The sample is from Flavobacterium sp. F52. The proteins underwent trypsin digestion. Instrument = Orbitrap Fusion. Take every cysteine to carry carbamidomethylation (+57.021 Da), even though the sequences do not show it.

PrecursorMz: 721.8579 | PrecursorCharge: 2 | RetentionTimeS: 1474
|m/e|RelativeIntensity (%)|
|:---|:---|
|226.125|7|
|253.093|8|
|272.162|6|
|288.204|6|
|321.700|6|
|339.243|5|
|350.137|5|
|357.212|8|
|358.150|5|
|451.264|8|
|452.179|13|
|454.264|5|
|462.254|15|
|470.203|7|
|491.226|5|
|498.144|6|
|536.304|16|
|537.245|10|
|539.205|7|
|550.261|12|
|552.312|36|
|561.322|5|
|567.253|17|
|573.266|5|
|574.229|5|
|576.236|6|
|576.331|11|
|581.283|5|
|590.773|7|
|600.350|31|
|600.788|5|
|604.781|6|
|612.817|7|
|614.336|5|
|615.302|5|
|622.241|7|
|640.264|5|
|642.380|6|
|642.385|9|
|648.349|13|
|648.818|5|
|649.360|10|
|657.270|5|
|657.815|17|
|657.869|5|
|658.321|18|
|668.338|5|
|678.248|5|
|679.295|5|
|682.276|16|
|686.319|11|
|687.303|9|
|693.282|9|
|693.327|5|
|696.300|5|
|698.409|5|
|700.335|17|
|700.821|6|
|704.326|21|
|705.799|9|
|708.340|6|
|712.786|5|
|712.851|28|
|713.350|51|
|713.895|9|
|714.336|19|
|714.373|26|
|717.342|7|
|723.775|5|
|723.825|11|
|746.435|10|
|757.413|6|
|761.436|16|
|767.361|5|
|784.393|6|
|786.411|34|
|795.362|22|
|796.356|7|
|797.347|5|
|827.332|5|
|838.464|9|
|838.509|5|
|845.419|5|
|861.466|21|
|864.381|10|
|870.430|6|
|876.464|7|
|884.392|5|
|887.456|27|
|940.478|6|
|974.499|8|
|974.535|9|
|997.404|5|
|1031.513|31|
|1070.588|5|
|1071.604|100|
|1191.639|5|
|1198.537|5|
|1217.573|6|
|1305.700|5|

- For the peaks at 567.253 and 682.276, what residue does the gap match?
  It works out to 115.023, which fits aspartate (D) (residue mass 115.027).

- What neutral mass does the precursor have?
  Neutral mass = 2 × (m/z − 1.00728) = 1441.701 Da.

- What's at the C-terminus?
  Lysine (K)

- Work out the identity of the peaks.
  462.254: y4 | 561.322: y5 +V | 648.349: y6 +S | 761.436: y7 +I | 876.464: y8 +D | 253.093: b2 +HD | 567.253: b5 +NSL | 682.276: b6 +D | 795.362: b7 +I | 491.226: b9(2+) +SV | 357.212: y3-H2O | 864.381: b8-H2O | 767.361: a7 | 712.851: precursor-H2O(2+) | 713.350: precursor-NH3(2+)

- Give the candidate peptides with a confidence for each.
  - HDNSLDISVSEVK (confidence 99%)
Looks chimeric with: EPGEGSTAYTYIR/2 at m/z 722.34, with 288.204: y2 | 451.264: y3 | 552.312: y4 | 786.411: y6 | 887.456: y7 | 1031.513: y9 | 1217.573: y11